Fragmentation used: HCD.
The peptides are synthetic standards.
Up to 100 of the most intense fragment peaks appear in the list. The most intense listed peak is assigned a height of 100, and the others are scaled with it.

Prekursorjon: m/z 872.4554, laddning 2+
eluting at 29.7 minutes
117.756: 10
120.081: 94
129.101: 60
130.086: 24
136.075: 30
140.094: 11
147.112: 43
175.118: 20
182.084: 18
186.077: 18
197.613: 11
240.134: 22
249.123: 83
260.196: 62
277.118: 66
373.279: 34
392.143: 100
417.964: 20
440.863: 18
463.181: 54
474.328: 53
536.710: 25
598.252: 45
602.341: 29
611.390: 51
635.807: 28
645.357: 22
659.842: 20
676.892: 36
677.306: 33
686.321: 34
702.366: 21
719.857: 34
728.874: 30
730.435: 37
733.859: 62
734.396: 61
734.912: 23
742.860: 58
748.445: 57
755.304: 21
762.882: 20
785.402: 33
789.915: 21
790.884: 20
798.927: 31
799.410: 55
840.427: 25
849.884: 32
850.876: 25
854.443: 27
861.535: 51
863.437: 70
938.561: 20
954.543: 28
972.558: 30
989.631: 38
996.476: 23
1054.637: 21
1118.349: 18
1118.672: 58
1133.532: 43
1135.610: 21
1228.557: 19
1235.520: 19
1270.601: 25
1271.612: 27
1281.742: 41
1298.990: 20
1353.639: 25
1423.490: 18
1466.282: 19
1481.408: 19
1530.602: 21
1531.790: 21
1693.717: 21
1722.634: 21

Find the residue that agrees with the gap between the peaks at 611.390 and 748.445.
They sit 137.055 apart, and that matches histidine (H) (residue mass 137.059).

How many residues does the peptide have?
It has 14 residues.

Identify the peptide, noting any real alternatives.
* FEDAYEKLHHTLIK (99%)

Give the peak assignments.
y1 = 147.112, y2 = 260.196, y3 = 373.279, y4 = 474.328, y5 = 611.390, y6 = 748.445, y7 = 861.535, y8 = 989.631, y9 = 1118.672, y10 = 1281.742, y11^2 = 676.892, y12^2 = 734.396, y13^2 = 798.927, b2 = 277.118, b3 = 392.143, b4 = 463.181, b8 = 996.476, b9 = 1133.532, b10 = 1270.601, b10^2 = 635.807, b11^2 = 686.321, b12^2 = 742.860, b13^2 = 799.410, y1-H2O = 129.101, y1-NH3 = 130.086, y6-H2O = 730.435, y13-H2O^2 = 789.915, b11-H2O = 1353.639, b11-H2O^2 = 677.306, b12-H2O^2 = 733.859, b13-NH3^2 = 790.884, a2 = 249.123, parent-H2O^2 = 863.437, immonium F = 120.081, immonium Y = 136.075, b10 13C = 1271.612

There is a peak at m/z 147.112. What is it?
The ion at m/z 147.112 is y1, corresponding to the last residue (K), charge 1+.